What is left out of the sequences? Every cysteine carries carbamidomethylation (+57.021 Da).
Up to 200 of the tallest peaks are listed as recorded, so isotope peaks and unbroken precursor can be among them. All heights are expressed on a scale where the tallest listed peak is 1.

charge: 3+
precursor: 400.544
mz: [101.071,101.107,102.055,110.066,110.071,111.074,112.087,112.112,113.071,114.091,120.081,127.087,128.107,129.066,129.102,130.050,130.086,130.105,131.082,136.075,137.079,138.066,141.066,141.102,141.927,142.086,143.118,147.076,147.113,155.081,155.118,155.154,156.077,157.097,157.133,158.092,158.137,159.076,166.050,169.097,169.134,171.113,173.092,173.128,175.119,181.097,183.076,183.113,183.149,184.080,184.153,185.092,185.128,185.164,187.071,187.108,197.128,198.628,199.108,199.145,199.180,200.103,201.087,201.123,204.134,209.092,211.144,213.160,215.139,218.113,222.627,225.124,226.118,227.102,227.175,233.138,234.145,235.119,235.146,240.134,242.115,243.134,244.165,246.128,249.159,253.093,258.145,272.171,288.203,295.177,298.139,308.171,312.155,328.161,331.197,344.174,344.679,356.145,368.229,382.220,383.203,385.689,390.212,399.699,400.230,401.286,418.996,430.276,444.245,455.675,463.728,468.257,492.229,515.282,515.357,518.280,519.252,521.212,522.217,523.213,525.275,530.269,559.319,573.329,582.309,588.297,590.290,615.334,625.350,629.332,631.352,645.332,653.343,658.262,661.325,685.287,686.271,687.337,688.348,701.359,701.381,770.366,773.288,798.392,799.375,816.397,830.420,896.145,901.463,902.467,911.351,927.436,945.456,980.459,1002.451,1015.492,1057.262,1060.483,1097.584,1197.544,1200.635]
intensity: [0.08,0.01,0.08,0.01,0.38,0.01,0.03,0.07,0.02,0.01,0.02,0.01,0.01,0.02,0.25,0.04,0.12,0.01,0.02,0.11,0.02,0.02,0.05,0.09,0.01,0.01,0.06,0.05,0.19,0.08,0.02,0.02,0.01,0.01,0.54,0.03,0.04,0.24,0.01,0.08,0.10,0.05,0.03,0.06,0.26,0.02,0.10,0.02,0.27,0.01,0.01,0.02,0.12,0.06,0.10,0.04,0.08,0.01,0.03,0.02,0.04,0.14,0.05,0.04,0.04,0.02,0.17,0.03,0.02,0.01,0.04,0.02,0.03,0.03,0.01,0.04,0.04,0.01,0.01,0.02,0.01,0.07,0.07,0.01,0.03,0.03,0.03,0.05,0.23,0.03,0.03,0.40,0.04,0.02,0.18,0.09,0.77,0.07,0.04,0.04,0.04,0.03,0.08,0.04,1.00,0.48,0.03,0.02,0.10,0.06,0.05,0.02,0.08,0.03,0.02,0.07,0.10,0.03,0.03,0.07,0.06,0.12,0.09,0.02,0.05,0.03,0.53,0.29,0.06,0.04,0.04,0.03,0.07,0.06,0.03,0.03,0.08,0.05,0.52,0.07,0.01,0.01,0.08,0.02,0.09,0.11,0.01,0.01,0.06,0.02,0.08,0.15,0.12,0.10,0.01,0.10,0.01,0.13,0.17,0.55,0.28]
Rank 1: AIAQQYGHPSK (confidence 99%)
Molecular formula: C53H82N16O16
Bonds covered: 8 of 10
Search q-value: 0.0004
Assigned peaks: 147.11 -> y1, 234.15 -> y2, 331.20 -> y3, 468.26 -> y4, 525.28 -> y5, 688.35 -> y6, 344.68 -> y6^2, 816.40 -> y7, 1015.49 -> y9, 185.13 -> b2, 129.10 -> y1-H2O, 130.09 -> y1-NH3, 157.10 -> y3-H2O^2, 226.12 -> y4-NH3^2, 798.39 -> y7-H2O, 799.38 -> y7-NH3, 927.44 -> y8-NH3, 463.73 -> y8-H2O^2, 157.13 -> a2, 328.16 -> AQQ internal, 101.07 -> Q immonium, 101.11 -> K immonium, 110.07 -> H immonium, 136.08 -> Y immonium, 111.07 -> H immonium M+1, 130.11 -> y1-H2O M+1, 137.08 -> Y immonium M+1, 158.14 -> a2 M+1, 235.15 -> y2 M+1

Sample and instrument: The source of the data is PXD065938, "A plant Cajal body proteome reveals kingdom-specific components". The biological material was derived from Nicotiana benthamiana. Conditions of this sample: material: leaf nuclear fractions and isolated Cajal bodies; extract: fluorescence-activated sorted nuclei and particles, crosslink reversed; method: label-free, Orbitrap Exploris 480, top20 HCD; pooled peak list. The digestion used trypsin. Peaks come from MaxQuant's processed lists, in which most multiply charged fragments are given as 1+.